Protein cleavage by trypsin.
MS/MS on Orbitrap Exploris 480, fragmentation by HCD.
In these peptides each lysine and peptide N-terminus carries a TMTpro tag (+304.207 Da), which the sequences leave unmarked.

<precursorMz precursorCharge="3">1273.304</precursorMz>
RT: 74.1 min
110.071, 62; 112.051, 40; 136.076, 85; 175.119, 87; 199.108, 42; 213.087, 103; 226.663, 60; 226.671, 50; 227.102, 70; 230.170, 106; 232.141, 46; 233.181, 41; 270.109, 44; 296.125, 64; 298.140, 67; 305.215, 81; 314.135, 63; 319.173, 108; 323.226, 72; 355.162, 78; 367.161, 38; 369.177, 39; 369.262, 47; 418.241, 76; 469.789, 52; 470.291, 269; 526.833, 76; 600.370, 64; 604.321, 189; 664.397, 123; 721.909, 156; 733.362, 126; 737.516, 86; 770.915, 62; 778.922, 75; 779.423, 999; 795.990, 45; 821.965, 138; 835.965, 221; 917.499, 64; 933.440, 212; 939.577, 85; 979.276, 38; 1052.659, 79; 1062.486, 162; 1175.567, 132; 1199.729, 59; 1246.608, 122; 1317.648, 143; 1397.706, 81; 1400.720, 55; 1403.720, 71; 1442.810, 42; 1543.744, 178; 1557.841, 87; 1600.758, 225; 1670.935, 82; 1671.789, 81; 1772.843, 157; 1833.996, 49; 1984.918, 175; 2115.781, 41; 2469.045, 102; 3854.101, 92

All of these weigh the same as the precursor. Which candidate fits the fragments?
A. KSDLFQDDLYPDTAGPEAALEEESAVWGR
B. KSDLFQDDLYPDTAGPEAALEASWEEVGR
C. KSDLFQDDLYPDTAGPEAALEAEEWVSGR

C, peptide KSDLFQDDLYPDTAGPEAALEAEEWVSGR. Matched ions (b and y): 29 for A, 29 for B and 33 for C.

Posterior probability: 0.99
Peaks accounted for:
136.076  imm. Y
175.119  y_1
199.108  internal-PE-28
213.087  internal-PD
227.102  internal-PE
232.141  y_2
296.125  internal-PDT-18
298.140  internal-PEA
305.215  intact tag
314.135  internal-PDT
319.173  y_3
355.162  internal-AGPE
369.177  internal-PEAA
369.262  b_1^2+
418.241  y_4
470.291  b_3^2+
526.833  b_4^2+
600.370  b_5^2+
604.321  y_5
664.397  b_6^2+
721.909  b_7^2+
733.362  y_6
737.516  b_1
770.915  b_8-17^2+
779.423  b_8^2+
835.965  b_9^2+
917.499  b_10^2+
933.440  y_8
939.577  b_3
1052.659  b_4
1062.486  y_9
1175.567  y_10
1199.729  b_5
1246.608  y_11
1317.648  y_12
1442.810  b_7
1543.744  y_14
1557.841  b_8
1600.758  y_15
1670.935  b_9
1671.789  y_16
1772.843  y_17
1833.996  b_10
1984.918  y_19